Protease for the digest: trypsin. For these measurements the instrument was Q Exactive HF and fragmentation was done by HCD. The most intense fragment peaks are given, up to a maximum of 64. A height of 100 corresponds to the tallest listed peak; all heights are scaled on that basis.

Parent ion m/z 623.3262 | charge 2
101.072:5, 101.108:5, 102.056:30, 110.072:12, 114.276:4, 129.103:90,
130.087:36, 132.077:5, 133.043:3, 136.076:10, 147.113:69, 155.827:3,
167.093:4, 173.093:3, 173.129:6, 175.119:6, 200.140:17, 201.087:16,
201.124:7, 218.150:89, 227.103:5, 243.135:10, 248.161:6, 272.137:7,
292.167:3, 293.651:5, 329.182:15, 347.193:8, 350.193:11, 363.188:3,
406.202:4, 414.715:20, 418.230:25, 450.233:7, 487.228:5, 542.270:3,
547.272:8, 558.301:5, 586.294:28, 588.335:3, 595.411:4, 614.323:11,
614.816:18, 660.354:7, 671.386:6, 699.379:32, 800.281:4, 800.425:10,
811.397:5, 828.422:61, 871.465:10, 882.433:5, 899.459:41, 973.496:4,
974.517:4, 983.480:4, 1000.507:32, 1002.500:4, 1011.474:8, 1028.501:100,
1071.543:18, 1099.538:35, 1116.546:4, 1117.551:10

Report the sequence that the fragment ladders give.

The 2+ precursor ion, m/z 623.3262, has neutral mass 1244.638 Da.

y ladder (C-terminus first), start = water + proton (19.018):
y1 147.113: +128.095 = K
y2 218.150: +71.037 = A
y3 347.193: +129.043 = E
y4 418.230: +71.037 = A
y5 547.272: +129.042 = E
y6 660.354: +113.082 = L/I
y? 974.517: +314.163 = maybe K + W; order not shown
Last y ion to MH+: 271.13 = maybe D + R; order not shown

Stepping through the b ions from the N-terminus, beginning from a proton (1.007):
b2 272.137: +271.130 = maybe D + R; order not shown
b4 487.228: +215.091 = maybe N + T, or Q + S; order not shown
b5 586.294: +99.066 = V
b6 699.379: +113.085 = L/I
b7 828.422: +129.043 = E
b8 899.459: +71.037 = A
b9 1028.501: +129.042 = E
b10 1099.538: +71.037 = A
Step from the last b ion to MH+ less water: 128.10 = K

So far the sequence reads <gap 271.130><gap 215.091>VLEAEAK, with masses in place of the unread parts. Each L may be isoleucine.

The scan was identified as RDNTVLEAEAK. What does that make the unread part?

- RD: calculated 271.128, observed 271.130
- NT: calculated 215.091, observed 215.091
Peptide mass: 1244.636 Da (calculated).

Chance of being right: 99%
Peak identities: 101.108 (immonium K) | 102.056 (immonium E) | 129.103 (y1-H2O) | 130.087 (y1-NH3) | 147.113 (y1) | 173.093 (internal EA-CO) | 200.140 (y2-H2O) | 201.087 (internal EA) | 201.124 (y2-NH3) | 218.150 (y2) | 243.135 (internal LE) | 272.137 (b2) | 293.651 (b5²⁺) | 329.182 (y3-H2O) | 347.193 (y3) | 350.193 (b6²⁺) | 406.202 (b7-NH3²⁺) | 414.715 (b7²⁺) | 418.230 (y4) | 450.233 (b8²⁺) | 487.228 (b4) | 547.272 (y5) | 558.301 (a5) | 586.294 (b5) | 614.323 (parent-H2O²⁺) | 614.816 (parent-NH3²⁺) | 660.354 (y6) | 671.386 (a6) | 699.379 (b6) | 800.425 (a7) | 811.397 (b7-NH3) | 828.422 (b7) | 871.465 (a8) | 882.433 (b8-NH3) | 899.459 (b8) | 974.517 (y9) | 1000.507 (a9) | 1011.474 (b9-NH3) | 1028.501 (b9) | 1071.543 (y10-H2O) | 1099.538 (b10)